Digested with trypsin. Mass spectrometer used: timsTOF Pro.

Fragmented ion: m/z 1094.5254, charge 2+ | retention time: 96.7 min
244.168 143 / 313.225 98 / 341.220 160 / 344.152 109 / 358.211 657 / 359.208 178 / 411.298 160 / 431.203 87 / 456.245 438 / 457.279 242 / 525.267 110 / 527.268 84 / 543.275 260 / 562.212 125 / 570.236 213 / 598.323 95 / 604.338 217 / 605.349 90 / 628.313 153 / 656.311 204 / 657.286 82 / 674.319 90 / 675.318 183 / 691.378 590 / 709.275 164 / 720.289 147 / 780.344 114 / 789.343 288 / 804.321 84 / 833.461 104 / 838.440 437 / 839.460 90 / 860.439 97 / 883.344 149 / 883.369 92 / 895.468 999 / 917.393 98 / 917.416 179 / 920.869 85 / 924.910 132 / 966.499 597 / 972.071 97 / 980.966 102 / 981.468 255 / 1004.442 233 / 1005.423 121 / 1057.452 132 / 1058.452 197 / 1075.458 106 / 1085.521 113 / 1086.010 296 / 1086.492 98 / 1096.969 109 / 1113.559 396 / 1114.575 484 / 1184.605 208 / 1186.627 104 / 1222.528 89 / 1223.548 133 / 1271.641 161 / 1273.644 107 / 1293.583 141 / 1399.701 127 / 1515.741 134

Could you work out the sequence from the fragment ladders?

The 2+ precursor ion, m/z 1094.5254, has neutral mass 2187.036 Da.

Start at 19.018 (water plus a proton) and follow the y series from the C-terminus:
y2 244.168: +225.150 = a gap (could be K + P, in either order)
y3 358.211: +114.043 = N
y4 457.279: +99.068 = V
y5 604.338: +147.059 = F
y6 691.378: +87.040 = S
y7 838.440: +147.062 = F
y8 895.468: +57.028 = G
y9 966.499: +71.031 = A
y10 1113.559: +147.060 = F
y11 1184.605: +71.046 = A
y12 1271.641: +87.036 = S
y13 1399.701: +128.060 = Q
Taking the last y ion from MH+ leaves 788.34 = an unresolved gap

b ions: N-terminus first, starting mass one proton (1.007):
b? 341.220: +340.213 = an unresolved gap
b? 456.245: +115.025 = D
b? 543.275: +87.030 = S
b? 674.319: +131.044 = M
b? 789.343: +115.024 = D
b? 917.393: +128.050 = Q
b? 1004.442: +87.049 = S
b? 1222.528: +218.086 = a gap (could be A + F, or A + M(+15.99), or M + S, in either order)
b? 1293.583: +71.055 = A

Together the steps give [340.213 Da]DSMDQSAFAGFSFVN[225.150 Da], with each open stretch written as its mass.

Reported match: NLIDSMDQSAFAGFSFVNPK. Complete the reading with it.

NLI weighs 340.211, for the gap of 340.213.
PK weighs 225.148, for the gap of 225.150.
The whole peptide comes to 2187.031 Da, against 2187.036 measured.

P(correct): 0.99
Ions assigned: 244.168: y2, 313.225: a3, 341.220: b3, 358.211: y3, 456.245: b4, 457.279: y4, 525.267: b5-H2O, 543.275: b5, 604.338: y5, 656.311: b6-H2O, 657.286: b6-NH3, 674.319: b6, 691.378: y6, 789.343: b7, 838.440: y7, 895.468: y8, 917.393: b8, 966.499: y9, 980.966: y18++, 1004.442: b9, 1057.452: b10-H2O, 1058.452: b10-NH3, 1075.458: b10, 1085.521: precursor-H2O++, 1086.010: precursor-NH3++, 1113.559: y10, 1184.605: y11, 1222.528: b11, 1271.641: y12, 1293.583: b12, 1399.701: y13